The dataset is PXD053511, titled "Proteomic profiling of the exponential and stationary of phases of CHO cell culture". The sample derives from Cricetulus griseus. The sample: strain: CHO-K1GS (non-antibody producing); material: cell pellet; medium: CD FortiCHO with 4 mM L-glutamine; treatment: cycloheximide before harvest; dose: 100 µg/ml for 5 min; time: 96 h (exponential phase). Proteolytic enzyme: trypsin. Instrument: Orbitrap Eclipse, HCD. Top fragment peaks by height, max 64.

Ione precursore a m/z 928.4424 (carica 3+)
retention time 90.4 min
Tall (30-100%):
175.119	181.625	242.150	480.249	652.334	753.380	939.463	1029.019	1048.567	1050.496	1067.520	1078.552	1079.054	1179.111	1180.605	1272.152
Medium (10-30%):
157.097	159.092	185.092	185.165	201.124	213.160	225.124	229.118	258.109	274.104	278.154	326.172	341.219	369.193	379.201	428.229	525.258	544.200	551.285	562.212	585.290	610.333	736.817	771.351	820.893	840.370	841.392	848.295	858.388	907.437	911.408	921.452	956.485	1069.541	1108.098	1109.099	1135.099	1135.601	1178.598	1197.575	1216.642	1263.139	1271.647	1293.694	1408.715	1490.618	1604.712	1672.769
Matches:
#1 VLQEDDASASGSGSADLLQWTTATTMK, probability 99%
PTMs: none
Chemical formula: C116H187N31O46S
Monoisotopic mass: 2782.2967 Da
Precursor error: +3.1 ppm
Intensity explained: 50%
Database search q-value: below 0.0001
Protein match: Neuroblastoma-amplified sequence isoform X1 (Nbas, A0A9J7G9A5)
Measured neutral mass: 2782.305 Da
Assignments:
278.15 y2
379.20 y3
480.25 y4
551.29 y5
652.33 y6
753.38 y7
939.46 y8
1067.52 y9
1180.61 y10
1293.69 y11
1408.72 y12
213.16 b2
341.22 b3
585.29 b5
771.35 b7
858.39 b8
1490.62 b16
921.45 y8-H2O
1050.50 y9-NH3
525.26 y9-H2O++
840.37 b8-H2O
911.41 b9-H2O
185.17 a2
201.12 internal-DL-CO
229.12 internal-DL
242.15 internal-LQ
258.11 internal-QE
274.10 internal-DAS
428.23 internal-LQW
159.09 immonium W